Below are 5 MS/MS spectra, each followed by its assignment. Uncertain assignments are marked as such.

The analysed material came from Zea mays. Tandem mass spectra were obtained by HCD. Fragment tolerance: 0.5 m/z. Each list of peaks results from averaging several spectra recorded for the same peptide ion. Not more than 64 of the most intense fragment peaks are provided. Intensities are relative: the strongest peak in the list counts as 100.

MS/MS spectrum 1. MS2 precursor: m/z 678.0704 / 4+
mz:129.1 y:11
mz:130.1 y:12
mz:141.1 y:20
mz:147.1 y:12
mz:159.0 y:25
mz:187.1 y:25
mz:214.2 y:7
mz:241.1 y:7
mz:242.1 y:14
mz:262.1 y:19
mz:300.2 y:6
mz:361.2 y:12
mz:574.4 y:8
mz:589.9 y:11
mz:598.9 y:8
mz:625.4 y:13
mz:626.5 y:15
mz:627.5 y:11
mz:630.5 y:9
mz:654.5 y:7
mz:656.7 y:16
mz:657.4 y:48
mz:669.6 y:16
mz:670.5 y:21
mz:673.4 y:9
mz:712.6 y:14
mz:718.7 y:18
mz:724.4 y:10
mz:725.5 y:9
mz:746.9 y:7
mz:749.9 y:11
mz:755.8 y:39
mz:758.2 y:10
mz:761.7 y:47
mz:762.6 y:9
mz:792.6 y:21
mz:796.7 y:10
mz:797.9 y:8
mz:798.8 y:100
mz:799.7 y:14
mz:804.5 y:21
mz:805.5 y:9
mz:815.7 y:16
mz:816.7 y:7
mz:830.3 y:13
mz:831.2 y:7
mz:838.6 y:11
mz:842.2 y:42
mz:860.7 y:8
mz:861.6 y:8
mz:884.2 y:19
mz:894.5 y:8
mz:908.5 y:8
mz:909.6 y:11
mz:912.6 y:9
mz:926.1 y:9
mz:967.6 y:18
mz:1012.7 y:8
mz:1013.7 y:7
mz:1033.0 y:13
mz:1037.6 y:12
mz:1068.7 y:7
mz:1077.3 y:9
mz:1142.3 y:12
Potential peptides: {"GELQEEEQHDEERGAAVEVNVVDK": 0.99}
Order not shown by the fragments: G1-E2, E7-Q8, E11-E18, N20-V21
Explained peaks:
mz:129.1 y:11 ion:y1-H2O
mz:130.1 y:12 ion:y1-NH3
mz:141.1 y:20 ion:?
mz:147.1 y:12 ion:y1
mz:159.0 y:25 ion:a2
mz:187.1 y:25 ion:b2
mz:214.2 y:7 ion:?
mz:241.1 y:7 ion:?
mz:242.1 y:14 ion:?
mz:262.1 y:19 ion:y2
mz:300.2 y:6 ion:b3
mz:361.2 y:12 ion:y3
mz:574.4 y:8 ion:y5
mz:589.9 y:11 ion:?
mz:598.9 y:8 ion:?
mz:625.4 y:13 ion:?
mz:626.5 y:15 ion:?
mz:627.5 y:11 ion:?
mz:630.5 y:9 ion:?
mz:654.5 y:7 ion:?
mz:656.7 y:16 ion:?
mz:657.4 y:48 ion:?
mz:669.6 y:16 ion:?
mz:670.5 y:21 ion:?
mz:673.4 y:9 ion:y6
mz:712.6 y:14 ion:?
mz:718.7 y:18 ion:?
mz:724.4 y:10 ion:?
mz:725.5 y:9 ion:?
mz:746.9 y:7 ion:?
mz:749.9 y:11 ion:?
mz:755.8 y:39 ion:?
mz:758.2 y:10 ion:y14(2+)
mz:761.7 y:47 ion:y20(3+)
mz:762.6 y:9 ion:?
mz:792.6 y:21 ion:?
mz:796.7 y:10 ion:?
mz:797.9 y:8 ion:?
mz:798.8 y:100 ion:?
mz:799.7 y:14 ion:?
mz:804.5 y:21 ion:?
mz:805.5 y:9 ion:?
mz:815.7 y:16 ion:y15(2+)
mz:816.7 y:7 ion:?
mz:830.3 y:13 ion:?
mz:831.2 y:7 ion:?
mz:838.6 y:11 ion:?
mz:842.2 y:42 ion:y22(3+)
mz:860.7 y:8 ion:?
mz:861.6 y:8 ion:?
mz:884.2 y:19 ion:y16(2+)
mz:894.5 y:8 ion:?
mz:908.5 y:8 ion:?
mz:909.6 y:11 ion:?
mz:912.6 y:9 ion:?
mz:926.1 y:9 ion:?
mz:967.6 y:18 ion:?
mz:1012.7 y:8 ion:y18(2+)
mz:1013.7 y:7 ion:?
mz:1033.0 y:13 ion:?
mz:1037.6 y:12 ion:?
mz:1068.7 y:7 ion:?
mz:1077.3 y:9 ion:y19(2+)
mz:1142.3 y:12 ion:?

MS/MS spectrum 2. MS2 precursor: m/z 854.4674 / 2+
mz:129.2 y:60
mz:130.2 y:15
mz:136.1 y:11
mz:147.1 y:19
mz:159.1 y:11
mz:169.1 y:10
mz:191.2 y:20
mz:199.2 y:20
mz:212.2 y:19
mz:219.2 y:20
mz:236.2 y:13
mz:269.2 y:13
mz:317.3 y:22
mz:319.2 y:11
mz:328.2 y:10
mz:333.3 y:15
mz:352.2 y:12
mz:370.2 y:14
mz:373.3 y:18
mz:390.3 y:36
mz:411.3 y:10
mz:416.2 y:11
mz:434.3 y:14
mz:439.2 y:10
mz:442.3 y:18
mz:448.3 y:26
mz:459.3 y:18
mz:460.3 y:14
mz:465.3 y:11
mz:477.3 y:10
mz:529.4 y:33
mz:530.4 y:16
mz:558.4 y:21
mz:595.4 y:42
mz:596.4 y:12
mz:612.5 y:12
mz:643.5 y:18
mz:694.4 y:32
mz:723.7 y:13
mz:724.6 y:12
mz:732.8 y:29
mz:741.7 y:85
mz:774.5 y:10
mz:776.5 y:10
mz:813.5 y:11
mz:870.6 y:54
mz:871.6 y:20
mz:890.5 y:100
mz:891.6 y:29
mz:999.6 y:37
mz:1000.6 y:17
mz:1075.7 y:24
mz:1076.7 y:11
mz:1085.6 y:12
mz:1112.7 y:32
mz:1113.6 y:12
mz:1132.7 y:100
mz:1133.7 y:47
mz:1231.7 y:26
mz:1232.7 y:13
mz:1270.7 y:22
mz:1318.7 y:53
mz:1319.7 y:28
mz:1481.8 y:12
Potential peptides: {"ILPNGTLEGGINPDGIK": 0.99}
Order not shown by the fragments: P3-N4, G5-T6, G10-I11, P13-D14, G15-I16
Explained peaks:
mz:129.2 y:60 ion:y1-H2O
mz:130.2 y:15 ion:?
mz:136.1 y:11 ion:?
mz:147.1 y:19 ion:y1
mz:159.1 y:11 ion:?
mz:169.1 y:10 ion:?
mz:191.2 y:20 ion:?
mz:199.2 y:20 ion:a2
mz:212.2 y:19 ion:?
mz:219.2 y:20 ion:?
mz:236.2 y:13 ion:?
mz:269.2 y:13 ion:?
mz:317.3 y:22 ion:y3
mz:319.2 y:11 ion:?
mz:328.2 y:10 ion:?
mz:333.3 y:15 ion:?
mz:352.2 y:12 ion:?
mz:370.2 y:14 ion:?
mz:373.3 y:18 ion:?
mz:390.3 y:36 ion:?
mz:411.3 y:10 ion:?
mz:416.2 y:11 ion:?
mz:434.3 y:14 ion:?
mz:439.2 y:10 ion:?
mz:442.3 y:18 ion:?
mz:448.3 y:26 ion:?
mz:459.3 y:18 ion:?
mz:460.3 y:14 ion:?
mz:465.3 y:11 ion:?
mz:477.3 y:10 ion:b5-H2O
mz:529.4 y:33 ion:y5
mz:530.4 y:16 ion:?
mz:558.4 y:21 ion:?
mz:595.4 y:42 ion:?
mz:596.4 y:12 ion:b6
mz:612.5 y:12 ion:?
mz:643.5 y:18 ion:y6
mz:694.4 y:32 ion:?
mz:723.7 y:13 ion:?
mz:724.6 y:12 ion:?
mz:732.8 y:29 ion:?
mz:741.7 y:85 ion:y15(2+)
mz:774.5 y:10 ion:?
mz:776.5 y:10 ion:?
mz:813.5 y:11 ion:y8
mz:870.6 y:54 ion:y9
mz:871.6 y:20 ion:y9 13C
mz:890.5 y:100 ion:?
mz:891.6 y:29 ion:?
mz:999.6 y:37 ion:y10
mz:1000.6 y:17 ion:y10 13C
mz:1075.7 y:24 ion:?
mz:1076.7 y:11 ion:?
mz:1085.6 y:12 ion:?
mz:1112.7 y:32 ion:y11
mz:1113.6 y:12 ion:y11 13C
mz:1132.7 y:100 ion:?
mz:1133.7 y:47 ion:?
mz:1231.7 y:26 ion:?
mz:1232.7 y:13 ion:?
mz:1270.7 y:22 ion:y13
mz:1318.7 y:53 ion:?
mz:1319.7 y:28 ion:?
mz:1481.8 y:12 ion:y15

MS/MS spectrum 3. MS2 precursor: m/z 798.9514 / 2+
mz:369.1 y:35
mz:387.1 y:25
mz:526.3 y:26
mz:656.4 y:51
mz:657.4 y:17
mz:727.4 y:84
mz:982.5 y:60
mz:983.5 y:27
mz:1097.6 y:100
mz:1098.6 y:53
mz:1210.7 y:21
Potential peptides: {"LADSLDLAAALPLASR": 0.90}
Order not shown by the fragments: L1-S4, L7-A9, L11-R16
Explained peaks:
mz:369.1 y:35 ion:b4-H2O
mz:387.1 y:25 ion:b4
mz:526.3 y:26 ion:y5-NH3
mz:656.4 y:51 ion:y6
mz:657.4 y:17 ion:y6 13C
mz:727.4 y:84 ion:y7
mz:982.5 y:60 ion:y10
mz:983.5 y:27 ion:y10 13C
mz:1097.6 y:100 ion:y11
mz:1098.6 y:53 ion:y11 13C
mz:1210.7 y:21 ion:y12

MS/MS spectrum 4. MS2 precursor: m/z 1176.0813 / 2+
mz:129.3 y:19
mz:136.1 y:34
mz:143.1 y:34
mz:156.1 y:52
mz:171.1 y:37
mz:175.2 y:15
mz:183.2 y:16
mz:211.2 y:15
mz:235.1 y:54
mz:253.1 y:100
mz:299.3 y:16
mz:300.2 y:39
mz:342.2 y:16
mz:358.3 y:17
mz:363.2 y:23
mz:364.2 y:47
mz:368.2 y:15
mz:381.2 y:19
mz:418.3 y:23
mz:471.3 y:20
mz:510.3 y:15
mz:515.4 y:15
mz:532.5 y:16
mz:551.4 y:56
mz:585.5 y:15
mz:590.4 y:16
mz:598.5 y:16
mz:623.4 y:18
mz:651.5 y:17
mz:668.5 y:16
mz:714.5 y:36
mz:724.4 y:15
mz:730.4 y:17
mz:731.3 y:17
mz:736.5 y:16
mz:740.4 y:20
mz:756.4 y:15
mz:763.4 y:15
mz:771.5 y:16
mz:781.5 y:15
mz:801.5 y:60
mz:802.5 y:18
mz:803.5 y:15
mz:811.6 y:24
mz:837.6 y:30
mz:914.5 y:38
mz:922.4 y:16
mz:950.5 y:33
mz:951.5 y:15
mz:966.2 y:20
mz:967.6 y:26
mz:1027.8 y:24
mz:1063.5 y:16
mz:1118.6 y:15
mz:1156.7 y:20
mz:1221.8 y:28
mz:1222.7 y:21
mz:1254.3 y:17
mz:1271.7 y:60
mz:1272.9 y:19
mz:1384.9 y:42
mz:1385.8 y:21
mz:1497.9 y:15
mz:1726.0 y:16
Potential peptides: {"GLEYYNNLIDELLSYGIQPH": 0.99}
Order not shown by the fragments: G1-L2, G16-I17
Explained peaks:
mz:129.3 y:19 ion:?
mz:136.1 y:34 ion:imm. Y
mz:143.1 y:34 ion:a2
mz:156.1 y:52 ion:y1
mz:171.1 y:37 ion:b2
mz:175.2 y:15 ion:?
mz:183.2 y:16 ion:?
mz:211.2 y:15 ion:?
mz:235.1 y:54 ion:y2-H2O
mz:253.1 y:100 ion:y2
mz:299.3 y:16 ion:?
mz:300.2 y:39 ion:b3
mz:342.2 y:16 ion:?
mz:358.3 y:17 ion:?
mz:363.2 y:23 ion:y3-H2O
mz:364.2 y:47 ion:y3-NH3
mz:368.2 y:15 ion:?
mz:381.2 y:19 ion:y3
mz:418.3 y:23 ion:?
mz:471.3 y:20 ion:?
mz:510.3 y:15 ion:?
mz:515.4 y:15 ion:?
mz:532.5 y:16 ion:?
mz:551.4 y:56 ion:y5
mz:585.5 y:15 ion:?
mz:590.4 y:16 ion:?
mz:598.5 y:16 ion:a5
mz:623.4 y:18 ion:?
mz:651.5 y:17 ion:?
mz:668.5 y:16 ion:?
mz:714.5 y:36 ion:y6
mz:724.4 y:15 ion:?
mz:730.4 y:17 ion:?
mz:731.3 y:17 ion:?
mz:736.5 y:16 ion:?
mz:740.4 y:20 ion:b6
mz:756.4 y:15 ion:?
mz:763.4 y:15 ion:?
mz:771.5 y:16 ion:?
mz:781.5 y:15 ion:?
mz:801.5 y:60 ion:y7
mz:802.5 y:18 ion:y7 13C
mz:803.5 y:15 ion:?
mz:811.6 y:24 ion:?
mz:837.6 y:30 ion:?
mz:914.5 y:38 ion:y8
mz:922.4 y:16 ion:?
mz:950.5 y:33 ion:b8-NH3
mz:951.5 y:15 ion:b8-NH3 13C
mz:966.2 y:20 ion:?
mz:967.6 y:26 ion:b8
mz:1027.8 y:24 ion:y9
mz:1063.5 y:16 ion:b9-NH3
mz:1118.6 y:15 ion:?
mz:1156.7 y:20 ion:y10
mz:1221.8 y:28 ion:?
mz:1222.7 y:21 ion:?
mz:1254.3 y:17 ion:?
mz:1271.7 y:60 ion:y11
mz:1272.9 y:19 ion:y11 13C
mz:1384.9 y:42 ion:y12
mz:1385.8 y:21 ion:y12 13C
mz:1497.9 y:15 ion:y13
mz:1726.0 y:16 ion:y15

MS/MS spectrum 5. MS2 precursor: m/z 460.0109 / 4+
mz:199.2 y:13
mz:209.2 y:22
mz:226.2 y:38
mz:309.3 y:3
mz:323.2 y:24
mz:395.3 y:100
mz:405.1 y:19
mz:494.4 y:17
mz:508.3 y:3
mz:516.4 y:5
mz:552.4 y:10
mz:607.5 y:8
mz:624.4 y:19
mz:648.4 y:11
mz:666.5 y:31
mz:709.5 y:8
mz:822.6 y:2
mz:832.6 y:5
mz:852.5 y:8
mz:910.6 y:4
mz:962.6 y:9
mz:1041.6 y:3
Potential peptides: {"IAHIPKPEATLDGVTFK": 0.60, "anything else": 0.40}
Explained peaks:
mz:199.2 y:13 ion:?
mz:209.2 y:22 ion:b4-H2O(2+)
mz:226.2 y:38 ion:?
mz:309.3 y:3 ion:?
mz:323.2 y:24 ion:?
mz:395.3 y:100 ion:y3
mz:405.1 y:19 ion:?
mz:494.4 y:17 ion:y4
mz:508.3 y:3 ion:?
mz:516.4 y:5 ion:?
mz:552.4 y:10 ion:?
mz:607.5 y:8 ion:?
mz:624.4 y:19 ion:?
mz:648.4 y:11 ion:y6-H2O
mz:666.5 y:31 ion:y6
mz:709.5 y:8 ion:?
mz:822.6 y:2 ion:?
mz:832.6 y:5 ion:?
mz:852.5 y:8 ion:?
mz:910.6 y:4 ion:?
mz:962.6 y:9 ion:?
mz:1041.6 y:3 ion:b10-NH3